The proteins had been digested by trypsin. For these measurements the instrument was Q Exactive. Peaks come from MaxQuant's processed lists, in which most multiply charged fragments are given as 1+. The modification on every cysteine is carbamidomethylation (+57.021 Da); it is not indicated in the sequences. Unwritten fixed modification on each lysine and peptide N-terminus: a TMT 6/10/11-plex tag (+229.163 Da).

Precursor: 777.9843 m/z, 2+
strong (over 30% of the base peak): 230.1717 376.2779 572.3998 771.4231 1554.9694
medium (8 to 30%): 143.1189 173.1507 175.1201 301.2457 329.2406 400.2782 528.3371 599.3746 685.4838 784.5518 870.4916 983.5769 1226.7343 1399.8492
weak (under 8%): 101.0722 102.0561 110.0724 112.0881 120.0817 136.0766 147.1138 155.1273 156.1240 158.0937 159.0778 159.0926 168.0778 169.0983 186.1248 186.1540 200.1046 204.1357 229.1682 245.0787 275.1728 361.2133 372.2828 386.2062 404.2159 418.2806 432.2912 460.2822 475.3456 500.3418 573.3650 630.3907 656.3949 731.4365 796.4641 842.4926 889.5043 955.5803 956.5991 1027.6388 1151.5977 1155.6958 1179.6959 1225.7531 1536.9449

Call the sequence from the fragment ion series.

Precursor m/z = 777.9843, charge = 2+, neutral mass = 1553.954 Da.

y ions, from the C-terminus, starting at water plus a proton (19.018):
y1 376.2779: +357.2601 = K(+229.16)
y2 475.3456: +99.0677 = V
y3 572.3998: +97.0542 = P
y4 685.4838: +113.0840 = L/I
y5 784.5518: +99.0680 = V
y7 956.5991: +172.0473 = possibly D + G (order not shown)
y8 1027.6388: +71.0397 = A
y9 1155.6958: +128.0570 = Q
y10 1226.7343: +71.0385 = A
Last y ion to whole peptide (MH+): 328.23 = V with the terminal +229.16

For the b series, read from the N-terminus and start from a proton (1.007):
b1 329.2406: +328.2333 = V with the terminal +229.16
b2 400.2782: +71.0376 = A
b3 528.3371: +128.0589 = Q
b4 599.3746: +71.0375 = A
b5 656.3949: +57.0203 = G
b6 771.4231: +115.0282 = D
b7 870.4916: +99.0685 = V
b8 983.5769: +113.0853 = L/I
b10 1179.6959: +196.1190 = possibly P + V (order not shown)
From the last b ion up to MH+ less water: 357.25 = K(+229.16)

Spectrum assigned to VAQAGDVLPVK (calc. 1553.955 Da). These steps cannot tell L from I.

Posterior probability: 0.99
Fragment ions:
y1: 376.28
y2: 475.35
y3: 572.40
y4: 685.48
y5: 784.55
y7: 956.60
y8: 1027.64
y9: 1155.70
y10: 1226.73
b1: 329.24
b2: 400.28
b3: 528.34
b4: 599.37
b5: 656.39
b6: 771.42
b7: 870.49
b8: 983.58
b10: 1179.70
a1: 301.25
a2: 372.28
a3: 500.34
a7: 842.49
a8: 955.58
p: 1554.97
int. AQ: 200.10
immonium Q: 101.07
cleaved tag: 230.17